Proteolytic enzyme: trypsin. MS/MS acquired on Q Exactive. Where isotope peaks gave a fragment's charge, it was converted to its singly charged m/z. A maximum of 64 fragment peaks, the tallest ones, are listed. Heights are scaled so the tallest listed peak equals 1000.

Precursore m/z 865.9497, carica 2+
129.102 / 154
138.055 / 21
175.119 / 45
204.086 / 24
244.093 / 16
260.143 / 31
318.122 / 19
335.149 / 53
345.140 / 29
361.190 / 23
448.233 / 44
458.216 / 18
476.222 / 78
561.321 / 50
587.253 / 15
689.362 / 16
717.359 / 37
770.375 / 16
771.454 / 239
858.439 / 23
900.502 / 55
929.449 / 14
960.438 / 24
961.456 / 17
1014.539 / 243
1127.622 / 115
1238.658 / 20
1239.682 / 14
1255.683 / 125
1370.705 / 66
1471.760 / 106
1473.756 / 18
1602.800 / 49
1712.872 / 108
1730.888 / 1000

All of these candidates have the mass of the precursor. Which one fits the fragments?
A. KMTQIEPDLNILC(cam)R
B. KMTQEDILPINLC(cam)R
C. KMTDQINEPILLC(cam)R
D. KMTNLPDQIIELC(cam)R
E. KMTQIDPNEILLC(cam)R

C - KMTDQINEPILLC(cam)R. b and y ions with a match: 9 for A, 8 for B, 17 for C, 8 for D and 11 for E.

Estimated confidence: high
Annotation: 175.119: y1+; 244.093: internal DQ; 260.143: b2+; 318.122: y2-NH3+; 335.149: y2+; 345.140: internal TDQ; 361.190: b3+; 448.233: y3+; 476.222: b4+; 561.321: y4+; 587.253: b5-NH3+; 689.362: a6+; 717.359: b6+; 770.375: b13-NH3++; 771.454: y6+; 900.502: y7+; 960.438: b8+; 1014.539: y8+; 1127.622: y9+; 1238.658: y10-NH3+; 1255.683: y10+; 1370.705: y11+; 1471.760: y12+; 1602.800: y13+; 1730.888: prec+